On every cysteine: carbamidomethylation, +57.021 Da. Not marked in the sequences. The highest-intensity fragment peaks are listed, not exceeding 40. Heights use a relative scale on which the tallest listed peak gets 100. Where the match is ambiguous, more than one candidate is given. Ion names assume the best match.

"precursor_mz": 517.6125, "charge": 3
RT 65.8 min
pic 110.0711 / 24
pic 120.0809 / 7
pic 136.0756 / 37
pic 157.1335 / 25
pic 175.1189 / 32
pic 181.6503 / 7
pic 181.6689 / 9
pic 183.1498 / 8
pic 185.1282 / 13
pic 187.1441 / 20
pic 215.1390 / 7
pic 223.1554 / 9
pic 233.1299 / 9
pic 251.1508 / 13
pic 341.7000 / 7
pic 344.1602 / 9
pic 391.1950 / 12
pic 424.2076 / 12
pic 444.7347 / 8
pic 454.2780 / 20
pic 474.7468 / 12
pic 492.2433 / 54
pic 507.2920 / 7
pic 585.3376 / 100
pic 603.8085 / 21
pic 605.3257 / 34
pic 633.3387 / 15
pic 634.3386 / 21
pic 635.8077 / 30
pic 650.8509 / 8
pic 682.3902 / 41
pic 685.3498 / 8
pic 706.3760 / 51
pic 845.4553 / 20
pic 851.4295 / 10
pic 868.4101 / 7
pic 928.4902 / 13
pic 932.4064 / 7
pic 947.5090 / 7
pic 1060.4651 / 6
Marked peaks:
mz,ion
175.1189,y1 +R
391.1950,y3 +TD
492.2433,y4 +T
605.3257,y5 +L
706.3760,y6 +T
585.3376,b5
682.3902,b6 +P
341.7000,b6^2
845.4553,b7 +Y
851.4295,y7-18
474.7468,y8-18^2
928.4902,b8-18
187.1441,int. TL-28
215.1390,int. TL
136.0756,imm(Y)
Likeliest peptide: RLVTDPYTLTTDR (confidence 99%)
Mods: none; Mass error: +3.6 ppm; Intensity explained: 59%; Backbone bonds with an ion: 7 of 12; Source protein: Trans-acting enoyl reductase (Rv2953, P9WGV5); Organism: Mycobacterium tuberculosis; Precursor neutral mass: 1549.816 Da; Residues the ladder does not order: R1-D5, T11-D12

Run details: The sample material stems from Mycobacterium tuberculosis H37Rv. Digestion was done with trypsin. The instrument was Orbitrap Eclipse.